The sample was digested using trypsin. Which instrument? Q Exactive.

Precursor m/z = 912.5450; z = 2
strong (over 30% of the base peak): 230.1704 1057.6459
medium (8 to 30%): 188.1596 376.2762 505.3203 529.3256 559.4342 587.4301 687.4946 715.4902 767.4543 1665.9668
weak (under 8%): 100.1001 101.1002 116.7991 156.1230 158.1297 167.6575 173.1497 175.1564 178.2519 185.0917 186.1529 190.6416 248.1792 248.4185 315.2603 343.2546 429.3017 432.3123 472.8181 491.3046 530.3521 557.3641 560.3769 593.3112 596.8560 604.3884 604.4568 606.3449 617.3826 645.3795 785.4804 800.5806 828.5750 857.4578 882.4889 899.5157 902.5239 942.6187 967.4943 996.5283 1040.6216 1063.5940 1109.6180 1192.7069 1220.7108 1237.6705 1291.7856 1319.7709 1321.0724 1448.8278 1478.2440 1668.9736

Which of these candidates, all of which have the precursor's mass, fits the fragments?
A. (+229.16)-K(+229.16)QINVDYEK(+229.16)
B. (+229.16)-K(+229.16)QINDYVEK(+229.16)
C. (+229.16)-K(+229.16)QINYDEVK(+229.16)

(+229.16)-K(+229.16)QINDYVEK(+229.16) (B). For the b and y ions, the match counts are 12 for A, 17 for B and 12 for C.

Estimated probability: 99%
Peak annotations:
* 230.1704 = tag ion
* 1057.6459 = b5
* 376.2762 = y1
* 587.4301 = b1
* 767.4543 = y4
* 715.4902 = b2
* 529.3256 = b5 2+
* 687.4946 = a2
* 559.4342 = a1
* 505.3203 = y2
* 1220.7108 = b6
* 942.6187 = b4
* 996.5283 = y6
* 800.5806 = a3
* 828.5750 = b3
* 1448.8278 = b8
* 604.3884 = y3
* 1237.6705 = y8
* 1319.7709 = b7
* 882.4889 = y5
* 1291.7856 = a7
* 1109.6180 = y7
* 1040.6216 = b5-NH3